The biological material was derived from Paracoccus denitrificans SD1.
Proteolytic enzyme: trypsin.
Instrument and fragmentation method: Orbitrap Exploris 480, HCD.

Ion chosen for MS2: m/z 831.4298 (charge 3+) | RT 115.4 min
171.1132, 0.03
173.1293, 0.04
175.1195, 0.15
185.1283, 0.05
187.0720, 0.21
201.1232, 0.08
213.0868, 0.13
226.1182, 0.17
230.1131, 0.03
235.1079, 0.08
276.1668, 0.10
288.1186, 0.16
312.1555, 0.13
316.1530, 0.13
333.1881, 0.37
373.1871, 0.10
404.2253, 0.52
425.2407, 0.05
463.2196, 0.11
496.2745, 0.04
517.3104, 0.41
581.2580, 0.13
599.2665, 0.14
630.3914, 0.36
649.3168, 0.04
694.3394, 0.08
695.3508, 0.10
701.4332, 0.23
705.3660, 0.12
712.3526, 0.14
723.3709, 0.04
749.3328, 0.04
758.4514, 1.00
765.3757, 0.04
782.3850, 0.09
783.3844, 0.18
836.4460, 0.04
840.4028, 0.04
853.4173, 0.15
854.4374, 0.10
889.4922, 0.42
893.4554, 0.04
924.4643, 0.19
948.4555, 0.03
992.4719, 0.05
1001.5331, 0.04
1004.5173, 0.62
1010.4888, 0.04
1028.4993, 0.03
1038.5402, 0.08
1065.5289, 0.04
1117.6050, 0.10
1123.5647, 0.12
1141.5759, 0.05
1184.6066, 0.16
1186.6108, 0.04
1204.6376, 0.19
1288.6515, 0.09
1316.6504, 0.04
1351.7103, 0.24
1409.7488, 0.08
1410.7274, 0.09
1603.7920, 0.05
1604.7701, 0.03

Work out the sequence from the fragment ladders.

The neutral mass is 2491.268 Da for the 3+ precursor at m/z 831.4298.

From a start of water plus a proton (19.018), the y ions read from the C-terminal end:
y1 175.1195: +156.1017 = R
y2 276.1668: +101.0473 = T
y3 333.1881: +57.0213 = G
y4 404.2253: +71.0372 = A
y5 517.3104: +113.0851 = L/I
y6 630.3914: +113.0810 = L/I
y7 701.4332: +71.0418 = A
y8 758.4514: +57.0182 = G
y9 889.4922: +131.0408 = M
y10 1004.5173: +115.0251 = D
y11 1117.6050: +113.0877 = L/I
y12 1204.6376: +87.0326 = S
y13 1351.7103: +147.0727 = F
MH+ - last y ion: 1140.56 = residues not identified by this step

From the N-terminus, the b series, with one proton (1.007) as its origin:
b? 187.0720: +186.0647 = possibly W, or A + D, or E + G
b? 288.1186: +101.0466 = T
b? 599.2665: +311.1479 = residues not identified by this step
b? 712.3526: +113.0861 = L/I
b? 783.3844: +71.0318 = A
b? 840.4028: +57.0184 = G
b? 1028.4993: +188.0965 = possibly S + T
b? 1141.5759: +113.0766 = L/I
b? 1288.6515: +147.0756 = F
b? 1603.7920: +315.1405 = possibly E + W

Combined: {186.0647}T{311.1479}LAG{188.0965}LFSLDMGALLAGTR. These steps give only the mass of each gap. I and L are not distinguished.

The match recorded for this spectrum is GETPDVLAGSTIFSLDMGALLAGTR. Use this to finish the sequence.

186.0647 Da is GE, whose residues add up to 186.064.
311.1479 Da is PDV, whose residues add up to 311.148.
188.0965 Da is ST, whose residues add up to 188.080.
Its calculated mass is 2491.263 Da, and the precursor gives 2491.268.

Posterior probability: 0.99
Fragment assignments:
- internal SL-CO, 173.1293
- y1, 175.1195
- internal LA, 185.1283
- b2, 187.0720
- internal SL, 201.1232
- internal PD, 213.0868
- internal AGT, 230.1131
- internal FS, 235.1079
- y2, 276.1668
- b3, 288.1186
- internal PDV, 312.1555
- internal SLD, 316.1530
- y3, 333.1881
- y4, 404.2253
- internal PDVL, 425.2407
- internal FSLD, 463.2196
- internal PDVLA, 496.2745
- y5, 517.3104
- b6-H2O, 581.2580
- b6, 599.2665
- y6, 630.3914
- b7-H2O, 694.3394
- y7, 701.4332
- b7, 712.3526
- y8, 758.4514
- b8-H2O, 765.3757
- b8, 783.3844
- b9, 840.4028
- y9, 889.4922
- y10, 1004.5173
- b11-H2O, 1010.4888
- b11, 1028.4993
- y11, 1117.6050
- b12-H2O, 1123.5647
- b12, 1141.5759
- y12-H2O, 1186.6108
- y12, 1204.6376
- b13, 1288.6515
- y13, 1351.7103
- b16, 1603.7920